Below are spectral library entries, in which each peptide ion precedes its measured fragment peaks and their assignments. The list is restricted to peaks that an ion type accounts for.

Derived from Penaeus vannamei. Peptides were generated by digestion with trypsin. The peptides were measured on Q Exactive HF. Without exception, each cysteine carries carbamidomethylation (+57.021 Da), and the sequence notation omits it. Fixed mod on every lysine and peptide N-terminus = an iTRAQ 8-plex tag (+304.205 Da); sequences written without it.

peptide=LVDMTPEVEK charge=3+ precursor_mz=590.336
102.055:19% = imm. E
104.053:20% = imm. M
418.294:35% = b1
451.314:100% = y1
453.264:22% = y5^2+
517.367:12% = b2
562.350:21% = y2-H2O
580.358:31% = y2
632.389:44% = b3
679.431:19% = y3
763.431:19% = b4
864.470:11% = b5
905.525:14% = y5
Probability correct: 0.99

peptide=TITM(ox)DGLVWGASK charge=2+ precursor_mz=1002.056
159.091:61% = imm. W
305.209:84% = intact tag
406.257:77% = b1
451.313:100% = y1
501.329:37% = b2-H2O
519.342:75% = b2
538.347:58% = y2
620.389:38% = b3
666.405:63% = y4
818.452:49% = b5-CH4SO
852.484:69% = y5
875.473:25% = b6-CH4SO
882.452:31% = b5
951.547:24% = y6
970.055:57% = precursor-CH4SO^2+
1087.623:35% = b8-CH4SO
1121.657:28% = y8
Probability correct: 0.99